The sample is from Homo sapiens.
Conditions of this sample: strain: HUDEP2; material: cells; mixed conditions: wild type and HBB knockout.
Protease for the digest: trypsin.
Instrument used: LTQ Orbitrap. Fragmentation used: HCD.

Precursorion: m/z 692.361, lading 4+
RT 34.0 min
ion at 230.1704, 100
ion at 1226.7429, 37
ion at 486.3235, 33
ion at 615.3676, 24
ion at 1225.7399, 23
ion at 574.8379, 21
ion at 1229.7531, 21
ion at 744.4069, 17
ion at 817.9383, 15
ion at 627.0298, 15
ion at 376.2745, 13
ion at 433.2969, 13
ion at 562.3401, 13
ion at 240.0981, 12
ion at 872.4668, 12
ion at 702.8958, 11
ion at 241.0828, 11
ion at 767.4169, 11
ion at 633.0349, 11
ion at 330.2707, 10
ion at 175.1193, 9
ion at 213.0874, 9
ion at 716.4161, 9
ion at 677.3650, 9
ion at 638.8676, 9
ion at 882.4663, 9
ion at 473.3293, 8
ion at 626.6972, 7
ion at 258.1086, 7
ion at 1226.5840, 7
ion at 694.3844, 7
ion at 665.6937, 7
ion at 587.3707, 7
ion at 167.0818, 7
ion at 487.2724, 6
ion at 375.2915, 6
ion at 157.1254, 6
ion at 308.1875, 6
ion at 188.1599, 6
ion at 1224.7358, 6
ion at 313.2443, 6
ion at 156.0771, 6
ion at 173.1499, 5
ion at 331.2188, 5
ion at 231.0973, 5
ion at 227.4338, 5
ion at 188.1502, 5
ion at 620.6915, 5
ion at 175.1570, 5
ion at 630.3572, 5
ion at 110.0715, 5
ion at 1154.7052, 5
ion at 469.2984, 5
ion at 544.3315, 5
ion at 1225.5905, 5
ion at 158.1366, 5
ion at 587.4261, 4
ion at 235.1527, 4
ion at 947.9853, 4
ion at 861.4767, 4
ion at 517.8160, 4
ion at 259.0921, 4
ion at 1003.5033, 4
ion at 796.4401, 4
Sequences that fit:
* K[TMT6plex]QEEQMETEQQNK[TMT6plex]DEGK[TMT6plex] (0.99)
Modified residues: a TMT 6/10/11-plex tag on K1, a TMT 6/10/11-plex tag on K13 and a TMT 6/10/11-plex tag on K17; Theoretical neutral mass: 2765.4110 Da; Bonds covered: 15 of 16; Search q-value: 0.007; Organism: Homo sapiens; Precursor neutral mass: 2765.415 Da; Order not fixed by the main ion series: K1-Q2
Annotation:
ion at 230.1704, 100 "intact tag"
ion at 1226.7429, 37 "unknown"
ion at 486.3235, 33 "b(2)"
ion at 615.3676, 24 "b(3)"
ion at 1225.7399, 23 "unknown"
ion at 574.8379, 21 "y(6)++"
ion at 1229.7531, 21 "unknown"
ion at 744.4069, 17 "b(4)"
ion at 817.9383, 15 "y(10)++"
ion at 627.0298, 15 "unknown"
ion at 376.2745, 13 "y(1)"
ion at 433.2969, 13 "y(2)"
ion at 562.3401, 13 "y(3)"
ion at 240.0981, 12 "unknown"
ion at 872.4668, 12 "b(5)"
ion at 702.8958, 11 "y(8)++"
ion at 241.0828, 11 "unknown"
ion at 767.4169, 11 "y(9)++"
ion at 633.0349, 11 "unknown"
ion at 330.2707, 10 "a(1)"
ion at 175.1193, 9 "unknown"
ion at 213.0874, 9 "unknown"
ion at 716.4161, 9 "a(4)"
ion at 677.3650, 9 "y(4)"
ion at 638.8676, 9 "y(7)++"
ion at 882.4663, 9 "y(11)++"
ion at 473.3293, 8 "unknown"
ion at 626.6972, 7 "unknown"
ion at 258.1086, 7 "unknown"
ion at 1226.5840, 7 "unknown"
ion at 694.3844, 7 "y(8)-NH3++"
ion at 665.6937, 7 "unknown"
ion at 587.3707, 7 "a(3)"
ion at 167.0818, 7 "unknown"
ion at 487.2724, 6 "unknown"
ion at 375.2915, 6 "unknown"
ion at 157.1254, 6 "unknown"
ion at 308.1875, 6 "b(3)++"
ion at 188.1599, 6 "unknown"
ion at 1224.7358, 6 "unknown"
ion at 313.2443, 6 "unknown"
ion at 156.0771, 6 "unknown"
ion at 173.1499, 5 "unknown"
ion at 331.2188, 5 "unknown"
ion at 231.0973, 5 "unknown"
ion at 227.4338, 5 "unknown"
ion at 188.1502, 5 "unknown"
ion at 620.6915, 5 "unknown"
ion at 175.1570, 5 "unknown"
ion at 630.3572, 5 "y(7)-NH3++"
ion at 110.0715, 5 "unknown"
ion at 1154.7052, 5 "unknown"
ion at 469.2984, 5 "b(2)-NH3"
ion at 544.3315, 5 "y(3)-H2O"
ion at 1225.5905, 5 "unknown"
ion at 158.1366, 5 "unknown"
ion at 587.4261, 4 "unknown"
ion at 235.1527, 4 "b(2)-NH3++"
ion at 947.9853, 4 "y(12)++"
ion at 861.4767, 4 "unknown"
ion at 517.8160, 4 "y(5)++"
ion at 259.0921, 4 "unknown"
ion at 1003.5033, 4 "b(6)"
ion at 796.4401, 4 "unknown"